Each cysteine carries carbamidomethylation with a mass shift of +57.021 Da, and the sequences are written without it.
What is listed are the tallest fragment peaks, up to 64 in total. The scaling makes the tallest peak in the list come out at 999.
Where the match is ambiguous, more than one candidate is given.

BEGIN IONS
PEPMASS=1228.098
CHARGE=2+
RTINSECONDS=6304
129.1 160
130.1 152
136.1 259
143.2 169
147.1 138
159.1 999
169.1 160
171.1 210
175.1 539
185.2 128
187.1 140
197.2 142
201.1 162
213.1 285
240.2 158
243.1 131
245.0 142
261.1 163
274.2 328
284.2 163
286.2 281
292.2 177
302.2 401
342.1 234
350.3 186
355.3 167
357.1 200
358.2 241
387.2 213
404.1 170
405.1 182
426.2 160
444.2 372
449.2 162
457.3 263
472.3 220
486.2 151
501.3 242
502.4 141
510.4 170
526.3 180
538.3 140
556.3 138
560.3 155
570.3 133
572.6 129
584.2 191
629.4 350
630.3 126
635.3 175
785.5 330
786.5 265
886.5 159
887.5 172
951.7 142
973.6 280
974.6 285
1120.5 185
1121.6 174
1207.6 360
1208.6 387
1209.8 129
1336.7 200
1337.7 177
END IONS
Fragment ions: 175.1 y1 | 274.2 y2 | 387.2 y3 | 501.3 y4 | 629.4 y5 | 785.5 y7 | 886.5 y8 | 973.6 y9 | 1207.6 y11 | 171.1 b2 | 286.2 b3 | 472.3 b4 | 635.3 b5 | 1120.5 b9 | 143.2 a2 | 444.2 a4 | 136.1 imm. Y | 159.1 imm. W | 630.3 y5 iso1
Candidate sequences: {"GLDWYQLDEQSFSTGVQNLVR": "confident, 99%"}
PTMs: none | Backbone bonds with an ion: 14 of 20 | Stretches of unproven order: G1-L2, Q6-E9, S11-F12, G15-V16

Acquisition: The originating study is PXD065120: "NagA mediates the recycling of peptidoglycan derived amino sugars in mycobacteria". Origin (species): Mycolicibacterium smegmatis. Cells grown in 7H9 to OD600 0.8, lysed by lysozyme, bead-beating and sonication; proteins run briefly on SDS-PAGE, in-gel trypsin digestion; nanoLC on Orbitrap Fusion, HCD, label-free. Sample conditions: material: whole cells; medium: Middlebrook 7H9; time: mid-exponential phase (OD600 0.8); genotype: wild type. Cleaved with trypsin. The mass spectrometer was Orbitrap Fusion. Fragments were measured at unit resolution, so match them within 0.5 m/z.